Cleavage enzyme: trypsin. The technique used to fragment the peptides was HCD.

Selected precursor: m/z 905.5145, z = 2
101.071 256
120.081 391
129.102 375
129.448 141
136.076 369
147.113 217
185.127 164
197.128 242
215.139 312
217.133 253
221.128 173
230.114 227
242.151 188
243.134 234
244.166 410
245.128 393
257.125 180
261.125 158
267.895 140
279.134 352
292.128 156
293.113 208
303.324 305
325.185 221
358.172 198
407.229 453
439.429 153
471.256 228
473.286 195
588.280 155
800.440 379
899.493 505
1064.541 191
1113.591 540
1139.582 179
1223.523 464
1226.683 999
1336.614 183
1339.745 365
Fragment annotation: 473.286 = y4, 800.440 = y7 +QQA, 899.493 = y8 +V, 1113.591 = y10 +DV, 1226.683 = y11 +L, 1339.745 = y12 +I, 215.139 = b2 +LT, 471.256 = b4 +QQ, 197.128 = b2-H2O, 325.185 = b3-H2O, 257.125 = AAN internal, 358.172 = TQQ internal, 101.071 = Imm-Q
Peptide: LTQQILDVVQQAANLR
P(correct): 90%
Other contenders: nothing close
Mods: none; Precursor error: +2.0 ppm; Intensity explained: 41%; Neutral mass: 1809.014 Da